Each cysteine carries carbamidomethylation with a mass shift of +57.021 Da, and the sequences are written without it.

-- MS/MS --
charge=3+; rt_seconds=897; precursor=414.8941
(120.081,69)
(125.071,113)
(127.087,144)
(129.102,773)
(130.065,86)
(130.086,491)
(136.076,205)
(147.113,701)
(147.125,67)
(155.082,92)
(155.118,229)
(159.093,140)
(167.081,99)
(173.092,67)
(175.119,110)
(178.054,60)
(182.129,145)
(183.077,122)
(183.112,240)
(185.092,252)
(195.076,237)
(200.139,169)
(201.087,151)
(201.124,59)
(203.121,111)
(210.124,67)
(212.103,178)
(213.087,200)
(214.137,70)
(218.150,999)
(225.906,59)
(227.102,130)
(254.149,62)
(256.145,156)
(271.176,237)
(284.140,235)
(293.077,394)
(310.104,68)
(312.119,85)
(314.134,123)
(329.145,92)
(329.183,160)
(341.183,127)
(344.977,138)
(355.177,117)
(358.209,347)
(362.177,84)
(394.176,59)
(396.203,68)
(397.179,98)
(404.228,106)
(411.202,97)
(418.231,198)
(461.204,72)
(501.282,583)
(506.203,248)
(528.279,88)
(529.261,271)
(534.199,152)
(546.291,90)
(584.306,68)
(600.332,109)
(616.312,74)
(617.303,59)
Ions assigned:
b2-H2O^2: 127.087
y1-H2O: 129.102
y1-NH3: 130.086
y1: 147.113
y2-H2O: 200.139
y2-NH3: 201.124
y2: 218.150
b2-NH3: 254.149
b2: 271.176
b5-NH3^2: 284.140
internal SPE: 314.134
internal QAE: 329.145
y3-H2O: 329.183
b3-NH3: 341.183
b3: 358.209
b7-H2O^2: 404.228
y4: 418.231
y5-H2O: 528.279
y5-NH3: 529.261
y5: 546.291
b5: 584.306
Ranking:
1. [Carbamyl]-VKSPELQAEAK, probability 85%
Molecular formula: C53H91N15O19 | Matched intensity: 48% | Species: Homo sapiens | Residues the ladder does not order: V1-K2, P4-E5, A8-E9

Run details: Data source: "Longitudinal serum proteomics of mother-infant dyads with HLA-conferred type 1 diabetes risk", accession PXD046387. The origin of the sample is Homo sapiens. Sample conditions: material: serum; clinical group: HLA-conferred type 1 diabetes risk; time: time of delivery. Protease for the digest: trypsin. Precursors were fragmented using HCD; instrument: Q Exactive HF.